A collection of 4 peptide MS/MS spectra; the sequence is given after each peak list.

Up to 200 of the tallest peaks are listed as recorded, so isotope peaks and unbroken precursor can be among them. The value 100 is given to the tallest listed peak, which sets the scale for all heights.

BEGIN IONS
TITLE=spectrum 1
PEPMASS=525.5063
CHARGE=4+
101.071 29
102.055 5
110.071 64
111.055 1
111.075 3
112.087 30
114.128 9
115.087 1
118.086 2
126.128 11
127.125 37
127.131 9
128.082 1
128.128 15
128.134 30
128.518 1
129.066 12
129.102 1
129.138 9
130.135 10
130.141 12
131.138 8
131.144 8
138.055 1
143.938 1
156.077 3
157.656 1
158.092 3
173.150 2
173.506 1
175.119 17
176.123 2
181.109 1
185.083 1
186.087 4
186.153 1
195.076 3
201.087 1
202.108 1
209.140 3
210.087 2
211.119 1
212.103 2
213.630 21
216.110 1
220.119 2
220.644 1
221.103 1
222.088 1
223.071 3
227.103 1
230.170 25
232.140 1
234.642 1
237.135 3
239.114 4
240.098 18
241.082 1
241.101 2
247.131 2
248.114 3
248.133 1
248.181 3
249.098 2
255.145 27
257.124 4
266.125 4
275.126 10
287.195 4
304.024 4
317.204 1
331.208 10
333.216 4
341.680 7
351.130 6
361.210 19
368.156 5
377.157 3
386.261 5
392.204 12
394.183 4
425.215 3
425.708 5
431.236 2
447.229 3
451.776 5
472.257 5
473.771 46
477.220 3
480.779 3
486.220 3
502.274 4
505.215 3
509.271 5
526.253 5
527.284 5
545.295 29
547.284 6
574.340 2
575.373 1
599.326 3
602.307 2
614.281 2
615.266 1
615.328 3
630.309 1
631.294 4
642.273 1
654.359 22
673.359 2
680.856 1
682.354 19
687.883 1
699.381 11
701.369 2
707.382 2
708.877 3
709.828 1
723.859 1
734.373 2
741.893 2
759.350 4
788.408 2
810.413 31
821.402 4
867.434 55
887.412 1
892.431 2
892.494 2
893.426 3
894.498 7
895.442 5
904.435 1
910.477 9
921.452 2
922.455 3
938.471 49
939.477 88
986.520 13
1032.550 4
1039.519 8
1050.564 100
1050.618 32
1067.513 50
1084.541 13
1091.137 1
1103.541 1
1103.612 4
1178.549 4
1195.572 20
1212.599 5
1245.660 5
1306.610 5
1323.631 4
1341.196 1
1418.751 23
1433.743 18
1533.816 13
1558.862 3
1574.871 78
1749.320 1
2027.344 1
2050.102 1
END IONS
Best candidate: (+229.16)-MPSHQGAEQQQQQHHV 0.99
Modified residues: a TMT 6/10/11-plex tag on the N-terminus; Theoretical neutral mass: 2097.9966 Da; Cleavages seen: 12 of 15; Protein match: Protein transport protein Sec31A (SEC31A, O94979); Protein positions: 412-427; Measured neutral mass: 2097.996 Da; Residues whose order the peaks leave open: P2-S3
Interpreted peaks:
mz,ion
101.071,Imm-Q
102.055,Imm-E
110.071,Imm-H
111.075,Imm-H M+1
118.086,y1
126.128,tag reporter
127.125,tag reporter
127.131,tag reporter
128.128,tag reporter
128.134,tag reporter
129.138,tag reporter
130.135,tag reporter
130.141,tag reporter
131.138,tag reporter
131.144,tag reporter
230.170,cleaved tag
237.135,y2-H2O
255.145,y2
257.124,internal-QGA
333.216,a1
341.680,b4²⁺
361.210,b1
392.204,y3
394.183,internal-QQH
425.215,b6-H2O²⁺
425.708,b6-NH3²⁺
527.284,b3-H2O
545.295,b3
631.294,y5-NH3
654.359,a4
682.354,b4
759.350,y6-NH3
810.413,b5
867.434,b6
887.412,y7-NH3
904.435,y7
910.477,a7
921.452,b7-NH3
922.455,b7-NH3 M+1
938.471,b7
1039.519,a8
1067.513,b8
1178.549,b9-NH3
1195.572,b9
1306.610,b10-NH3
1323.631,b10

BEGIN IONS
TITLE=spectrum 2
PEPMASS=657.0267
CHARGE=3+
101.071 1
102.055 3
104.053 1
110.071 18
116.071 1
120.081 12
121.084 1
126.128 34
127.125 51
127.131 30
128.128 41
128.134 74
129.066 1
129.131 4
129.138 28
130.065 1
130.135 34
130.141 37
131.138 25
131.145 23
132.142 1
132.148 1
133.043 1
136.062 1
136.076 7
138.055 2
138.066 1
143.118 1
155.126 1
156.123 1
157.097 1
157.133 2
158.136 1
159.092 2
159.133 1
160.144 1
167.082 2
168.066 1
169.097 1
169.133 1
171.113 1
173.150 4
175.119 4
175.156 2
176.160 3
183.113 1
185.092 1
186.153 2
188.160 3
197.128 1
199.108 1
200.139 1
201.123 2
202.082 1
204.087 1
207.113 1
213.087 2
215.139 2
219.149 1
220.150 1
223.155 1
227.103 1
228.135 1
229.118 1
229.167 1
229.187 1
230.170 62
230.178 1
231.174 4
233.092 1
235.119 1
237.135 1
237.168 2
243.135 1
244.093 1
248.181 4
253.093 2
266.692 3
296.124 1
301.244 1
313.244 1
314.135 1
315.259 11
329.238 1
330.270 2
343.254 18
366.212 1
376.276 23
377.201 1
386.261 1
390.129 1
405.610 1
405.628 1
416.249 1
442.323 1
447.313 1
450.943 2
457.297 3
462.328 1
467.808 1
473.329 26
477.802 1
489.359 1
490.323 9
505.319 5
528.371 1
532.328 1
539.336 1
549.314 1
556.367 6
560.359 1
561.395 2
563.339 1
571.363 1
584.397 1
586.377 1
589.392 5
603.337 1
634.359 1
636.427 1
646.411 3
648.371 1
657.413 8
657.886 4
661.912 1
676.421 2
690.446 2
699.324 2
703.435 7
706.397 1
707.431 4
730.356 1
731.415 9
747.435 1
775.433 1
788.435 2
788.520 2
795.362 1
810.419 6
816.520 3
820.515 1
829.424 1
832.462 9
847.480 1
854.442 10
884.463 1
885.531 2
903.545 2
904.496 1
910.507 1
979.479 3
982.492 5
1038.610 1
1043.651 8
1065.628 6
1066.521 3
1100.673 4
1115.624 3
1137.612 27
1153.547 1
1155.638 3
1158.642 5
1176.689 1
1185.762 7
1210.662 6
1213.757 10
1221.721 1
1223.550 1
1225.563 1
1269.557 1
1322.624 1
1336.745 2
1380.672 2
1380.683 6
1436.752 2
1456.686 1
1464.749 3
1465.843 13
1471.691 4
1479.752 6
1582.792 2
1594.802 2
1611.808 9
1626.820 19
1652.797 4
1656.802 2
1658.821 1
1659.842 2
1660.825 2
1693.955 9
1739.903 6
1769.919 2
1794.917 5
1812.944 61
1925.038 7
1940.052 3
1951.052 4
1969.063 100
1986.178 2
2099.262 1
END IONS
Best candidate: (+229.16)-IFVGGLSPDTPEEK(+229.16) and a sodium ion in place of a proton (+21.982 Da), position not fixed by the fragments 0.90
Protein match: Heterogeneous nuclear ribonucleoprotein D0 (HNRNPD, Q14103); Protein positions: 184-197; Measured neutral mass: 1968.058 Da
Interpreted peaks:
mz,ion
102.055,Imm-E
120.081,Imm-F
121.084,Imm-F M+1
126.128,tag reporter
127.125,tag reporter
127.131,tag reporter
128.128,tag reporter
128.134,tag reporter
129.131,tag reporter
129.138,tag reporter
130.135,tag reporter
130.141,tag reporter
131.138,tag reporter
131.145,tag reporter
132.142,tag reporter M+1
132.148,tag reporter M+1
228.135,internal-GGL
230.170,cleaved tag
231.174,cleaved tag M+1
315.259,a1
343.254,b1
366.212,y4²⁺
376.276,y1
462.328,a2
490.323,b2
505.319,y2
561.395,a3
589.392,b3
634.359,y3
646.411,b4
703.435,b5
731.415,y4
788.520,a6
816.520,b6
832.462,y5
903.545,b7
1066.521,y7
1137.612,b9
1153.547,y8
1380.683,y11
1436.752,a12
1464.749,b12
1479.752,y12
1626.820,y13
1969.063,p

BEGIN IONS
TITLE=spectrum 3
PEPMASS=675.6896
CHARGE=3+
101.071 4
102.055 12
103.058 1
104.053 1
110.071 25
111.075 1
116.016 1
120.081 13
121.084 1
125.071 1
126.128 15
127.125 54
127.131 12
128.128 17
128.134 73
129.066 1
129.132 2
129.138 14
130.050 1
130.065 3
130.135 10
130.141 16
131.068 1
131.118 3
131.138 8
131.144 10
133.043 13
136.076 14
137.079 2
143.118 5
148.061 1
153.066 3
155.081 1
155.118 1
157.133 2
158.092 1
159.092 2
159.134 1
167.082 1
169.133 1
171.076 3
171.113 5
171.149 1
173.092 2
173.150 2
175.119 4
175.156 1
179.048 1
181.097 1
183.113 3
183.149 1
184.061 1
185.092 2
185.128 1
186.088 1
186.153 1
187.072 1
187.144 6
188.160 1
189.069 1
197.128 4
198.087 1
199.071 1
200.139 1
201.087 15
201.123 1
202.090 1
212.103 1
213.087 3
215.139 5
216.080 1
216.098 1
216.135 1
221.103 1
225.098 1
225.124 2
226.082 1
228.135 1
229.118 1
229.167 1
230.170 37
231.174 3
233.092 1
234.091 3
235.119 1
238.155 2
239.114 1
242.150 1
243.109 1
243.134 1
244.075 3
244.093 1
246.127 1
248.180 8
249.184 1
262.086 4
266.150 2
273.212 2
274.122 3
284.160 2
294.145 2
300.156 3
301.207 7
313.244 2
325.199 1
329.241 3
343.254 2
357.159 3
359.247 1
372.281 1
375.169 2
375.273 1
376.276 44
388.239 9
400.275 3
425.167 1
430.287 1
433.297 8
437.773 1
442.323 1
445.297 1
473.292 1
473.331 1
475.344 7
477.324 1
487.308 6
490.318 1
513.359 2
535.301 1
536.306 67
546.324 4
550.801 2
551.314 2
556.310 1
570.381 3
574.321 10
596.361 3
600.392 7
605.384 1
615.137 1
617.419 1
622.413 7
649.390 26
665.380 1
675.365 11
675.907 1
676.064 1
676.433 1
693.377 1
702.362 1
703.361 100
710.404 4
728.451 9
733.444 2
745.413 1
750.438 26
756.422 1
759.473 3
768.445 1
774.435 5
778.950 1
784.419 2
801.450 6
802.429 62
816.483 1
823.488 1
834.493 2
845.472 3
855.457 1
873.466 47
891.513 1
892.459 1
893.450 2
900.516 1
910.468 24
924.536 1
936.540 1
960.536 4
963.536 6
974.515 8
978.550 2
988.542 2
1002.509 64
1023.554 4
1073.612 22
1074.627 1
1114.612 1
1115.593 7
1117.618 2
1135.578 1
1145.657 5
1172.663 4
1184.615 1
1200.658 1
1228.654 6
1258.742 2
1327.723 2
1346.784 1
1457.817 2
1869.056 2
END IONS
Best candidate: (+229.16)-ASWEVAEIC(+57.02)TLC(+57.02)K(+229.16) 0.99
Modified residues: a TMT 6/10/11-plex tag on the N-terminus, carbamidomethylation on C9, carbamidomethylation on C12 and a TMT 6/10/11-plex tag on K13; Theoretical neutral mass: 2024.0477 Da; Cleavages seen: 12 of 12; Protein match: Aflatoxin B1 aldehyde reductase member 2 (AKR7A2, O43488); Protein positions: 174-186; Measured neutral mass: 2024.047 Da; Residues whose order the peaks leave open: none
Interpreted peaks:
mz,ion
102.055,Imm-E
103.058,Imm-E M+1
126.128,tag reporter
127.125,tag reporter
127.131,tag reporter
128.128,tag reporter
128.134,tag reporter
129.132,tag reporter
129.138,tag reporter
130.135,tag reporter
130.141,tag reporter
131.138,tag reporter
131.144,tag reporter
133.043,Imm-C(cam)
143.118,internal-VA-CO
159.092,Imm-W
171.113,internal-VA
173.092,internal-AE-CO
187.144,internal-TL-CO
197.128,internal-TL-H2O
201.087,internal-AE
201.123,internal-EV-CO
202.090,internal-AE M+1
215.139,internal-TL
225.124,internal-EI-H2O
229.118,internal-EV
230.170,cleaved tag
231.174,cleaved tag M+1
234.091,internal-C(+57.02)T-CO
243.134,internal-EI
244.075,internal-C(+57.02)T-H2O
246.127,internal-IC(+57.02)-CO
262.086,internal-C(+57.02)T
273.212,a1
274.122,internal-IC(+57.02)
300.156,internal-EVA
301.207,b1
325.199,y3²⁺
357.159,internal-IC(+57.02)T-H2O
359.247,y1-NH3
375.169,internal-IC(+57.02)T
376.276,y1
388.239,b2
536.306,y2
546.324,a3
556.310,b3-H2O
574.321,b3
649.390,y3
675.365,a4
703.361,b4
750.438,y4
774.435,a5
784.419,b5-H2O
802.429,b5
845.472,a6
855.457,b6-H2O
873.466,b6
892.459,y5-H2O
893.450,y5-NH3
910.468,y5
974.515,a7
1002.509,b7
1023.554,y6
1115.593,b8
1135.578,y7-NH3

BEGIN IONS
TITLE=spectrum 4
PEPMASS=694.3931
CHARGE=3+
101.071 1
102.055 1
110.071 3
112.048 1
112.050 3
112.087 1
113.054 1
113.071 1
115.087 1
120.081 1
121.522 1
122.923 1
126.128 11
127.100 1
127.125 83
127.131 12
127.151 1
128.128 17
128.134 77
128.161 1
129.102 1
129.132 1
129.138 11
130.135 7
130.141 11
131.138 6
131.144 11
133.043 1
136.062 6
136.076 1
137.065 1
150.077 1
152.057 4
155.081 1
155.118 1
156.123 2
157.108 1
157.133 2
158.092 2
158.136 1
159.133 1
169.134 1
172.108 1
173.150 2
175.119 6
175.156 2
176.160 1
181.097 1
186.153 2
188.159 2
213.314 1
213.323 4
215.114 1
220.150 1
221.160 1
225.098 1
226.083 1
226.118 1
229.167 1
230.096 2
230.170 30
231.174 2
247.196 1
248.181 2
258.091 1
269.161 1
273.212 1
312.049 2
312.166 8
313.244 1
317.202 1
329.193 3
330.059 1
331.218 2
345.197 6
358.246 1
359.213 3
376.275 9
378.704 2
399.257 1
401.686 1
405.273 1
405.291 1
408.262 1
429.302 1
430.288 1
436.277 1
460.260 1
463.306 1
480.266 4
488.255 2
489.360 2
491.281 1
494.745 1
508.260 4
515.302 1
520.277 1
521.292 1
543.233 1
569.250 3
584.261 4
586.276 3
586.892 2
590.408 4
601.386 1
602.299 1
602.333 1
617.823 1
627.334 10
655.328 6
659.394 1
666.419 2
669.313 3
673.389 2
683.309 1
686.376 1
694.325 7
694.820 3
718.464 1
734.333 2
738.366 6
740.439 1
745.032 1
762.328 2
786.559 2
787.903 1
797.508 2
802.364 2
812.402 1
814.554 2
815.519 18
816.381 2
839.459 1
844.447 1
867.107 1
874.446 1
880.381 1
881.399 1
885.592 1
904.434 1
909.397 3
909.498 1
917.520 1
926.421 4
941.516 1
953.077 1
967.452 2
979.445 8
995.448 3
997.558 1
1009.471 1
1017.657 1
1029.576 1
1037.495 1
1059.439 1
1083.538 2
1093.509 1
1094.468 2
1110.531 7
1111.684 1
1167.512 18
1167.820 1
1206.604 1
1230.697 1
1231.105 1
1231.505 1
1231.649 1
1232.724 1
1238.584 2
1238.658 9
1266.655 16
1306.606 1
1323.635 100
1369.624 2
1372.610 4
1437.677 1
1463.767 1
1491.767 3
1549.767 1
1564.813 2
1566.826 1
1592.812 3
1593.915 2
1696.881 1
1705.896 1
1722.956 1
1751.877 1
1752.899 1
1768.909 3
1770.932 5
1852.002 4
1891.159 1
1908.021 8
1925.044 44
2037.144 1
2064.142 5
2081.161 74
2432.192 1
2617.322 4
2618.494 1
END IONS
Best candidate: (+229.16)-EENC(+57.02)FK(+229.16)PQTIK(+229.16) 0.90
Modified residues: a TMT 6/10/11-plex tag on the N-terminus, carbamidomethylation on C4, a TMT 6/10/11-plex tag on K6 and a TMT 6/10/11-plex tag on K11; Theoretical neutral mass: 2080.1595 Da; Cleavages seen: 10 of 10; Protein match: ERO1-like protein alpha (ERO1A, Q96HE7); Protein positions: 205-215; Measured neutral mass: 2080.157 Da; Residues whose order the peaks leave open: none
Interpreted peaks:
mz,ion
101.071,Imm-Q
102.055,Imm-E
120.081,Imm-F
126.128,tag reporter
127.125,tag reporter
127.131,tag reporter
128.128,tag reporter
128.134,tag reporter
129.132,tag reporter
129.138,tag reporter
130.135,tag reporter
130.141,tag reporter
131.138,tag reporter
131.144,tag reporter
133.043,Imm-C(cam)
230.170,cleaved tag
231.174,cleaved tag M+1
331.218,a1
359.213,b1
376.275,y1
399.257,y5-H2O²⁺
408.262,y5²⁺
460.260,a2
488.255,b2
489.360,y2
586.892,y6²⁺
590.408,y3
602.299,b3
718.464,y4
734.333,a4
740.439,y8²⁺
762.328,b4
787.903,b9-H2O²⁺
797.508,y5-H2O
815.519,y5
844.447,b10-H2O²⁺
881.399,a5
909.397,b5
1238.658,a6
1266.655,b6
1463.767,a8
1491.767,b8
1564.813,a9
1592.812,b9
1593.915,y9
1705.896,b10
1722.956,y10
2081.161,p

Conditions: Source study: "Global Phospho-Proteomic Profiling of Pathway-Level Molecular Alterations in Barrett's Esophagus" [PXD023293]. Species sampled: Homo sapiens. The digesting enzyme was trypsin. Instrument: Q Exactive HF-X. Note that fragments of known charge are reported as if singly charged.